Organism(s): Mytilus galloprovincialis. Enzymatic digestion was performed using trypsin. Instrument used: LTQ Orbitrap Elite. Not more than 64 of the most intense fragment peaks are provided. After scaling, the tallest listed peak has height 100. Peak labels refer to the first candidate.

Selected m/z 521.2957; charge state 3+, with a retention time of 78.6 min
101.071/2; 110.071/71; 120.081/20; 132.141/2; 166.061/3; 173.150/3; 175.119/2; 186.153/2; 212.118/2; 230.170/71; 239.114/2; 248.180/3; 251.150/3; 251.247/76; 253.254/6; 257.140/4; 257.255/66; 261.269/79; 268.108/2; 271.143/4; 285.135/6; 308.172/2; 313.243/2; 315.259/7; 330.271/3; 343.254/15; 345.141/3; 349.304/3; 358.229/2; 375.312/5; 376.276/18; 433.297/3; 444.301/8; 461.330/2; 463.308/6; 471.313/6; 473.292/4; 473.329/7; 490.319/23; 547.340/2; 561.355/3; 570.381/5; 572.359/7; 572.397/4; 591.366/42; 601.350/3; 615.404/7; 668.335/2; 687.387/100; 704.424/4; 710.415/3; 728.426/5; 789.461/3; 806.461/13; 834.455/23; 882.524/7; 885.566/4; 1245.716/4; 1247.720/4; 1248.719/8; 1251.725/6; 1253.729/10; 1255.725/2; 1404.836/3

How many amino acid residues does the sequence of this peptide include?
The peptide has 9 residues.

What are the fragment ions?
101.071 [imm Q] | 110.071 [imm H] | 120.081 [imm F] | 230.170 [whole tag] | 239.114 [int. HT] | 257.140 [int. FH-CO] | 285.135 [int. FH] | 315.259 [a(1)] | 343.254 [b(1)] | 345.141 [int. TQD] | 376.276 [y(1)] | 444.301 [b(2)] | 473.292 [y(2)-NH3] | 490.319 [y(2)] | 572.359 [b(3)] | 591.366 [y(3)] | 687.387 [b(4)] | 710.415 [y(4)-H2O] | 728.426 [y(4)] | 806.461 [a(5)] | 834.455 [b(5)]

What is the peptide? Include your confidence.
(+229.16)-LTQDFHTNK(+229.16)
Match confidence: 99%